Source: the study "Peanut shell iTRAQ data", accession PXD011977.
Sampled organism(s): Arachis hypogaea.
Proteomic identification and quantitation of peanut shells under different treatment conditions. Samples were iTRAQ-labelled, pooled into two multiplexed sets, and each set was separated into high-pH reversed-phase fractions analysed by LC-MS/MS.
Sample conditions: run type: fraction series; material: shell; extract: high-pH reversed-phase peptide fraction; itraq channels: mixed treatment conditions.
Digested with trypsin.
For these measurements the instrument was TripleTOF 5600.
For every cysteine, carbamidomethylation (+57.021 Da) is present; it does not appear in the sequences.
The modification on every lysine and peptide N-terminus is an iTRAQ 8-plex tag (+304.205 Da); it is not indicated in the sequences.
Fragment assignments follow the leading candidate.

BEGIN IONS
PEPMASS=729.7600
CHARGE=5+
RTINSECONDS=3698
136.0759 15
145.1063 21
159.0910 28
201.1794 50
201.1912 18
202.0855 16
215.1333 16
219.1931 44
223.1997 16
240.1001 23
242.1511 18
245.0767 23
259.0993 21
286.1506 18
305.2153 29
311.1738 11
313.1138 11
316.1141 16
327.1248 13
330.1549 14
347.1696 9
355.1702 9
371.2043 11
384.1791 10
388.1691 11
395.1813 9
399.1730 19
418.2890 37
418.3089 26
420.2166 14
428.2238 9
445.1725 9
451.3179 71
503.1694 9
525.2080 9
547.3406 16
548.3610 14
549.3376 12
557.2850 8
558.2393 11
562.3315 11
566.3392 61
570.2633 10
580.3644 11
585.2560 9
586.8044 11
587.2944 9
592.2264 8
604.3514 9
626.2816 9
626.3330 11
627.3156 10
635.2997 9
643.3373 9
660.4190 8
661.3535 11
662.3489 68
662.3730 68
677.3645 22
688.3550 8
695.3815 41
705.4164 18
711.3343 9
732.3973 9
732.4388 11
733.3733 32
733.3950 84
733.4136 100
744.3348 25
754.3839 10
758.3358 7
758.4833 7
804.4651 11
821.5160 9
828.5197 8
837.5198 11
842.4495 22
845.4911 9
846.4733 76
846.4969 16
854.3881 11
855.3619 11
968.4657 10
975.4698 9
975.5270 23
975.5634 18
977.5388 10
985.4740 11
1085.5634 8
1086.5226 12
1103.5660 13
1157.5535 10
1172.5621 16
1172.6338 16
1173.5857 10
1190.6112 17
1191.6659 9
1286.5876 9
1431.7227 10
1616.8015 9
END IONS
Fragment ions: y1 +K = 451.3179, y2 +D = 566.3392, y3 +E = 695.3815, y4 +F = 842.4495, y6 +DE = 1086.5226, y7 +A = 1157.5535, y8 +E = 1286.5876, b1 +I = 418.2890, b2 +E = 547.3406, b3 +D = 662.3730, b4 +A = 733.3950, b5 +I = 846.4969, b6 +E = 975.5270, b7 +Q = 1103.5660, b8 +S = 1190.6112, y3-H2O = 677.3645, y8-NH3++ = 635.2997, b7-H2O = 1085.5634, b8-NH3 = 1173.5857, internal EDA = 316.1141, internal IQW = 428.2238, Imm-W = 159.0910
Proposed peptides:
#1 IEDAIEQSIQWLDSNQLAEADEFEDK, probability 99%
Bonds covered: 15 of 25; Neutral mass: 3643.764 Da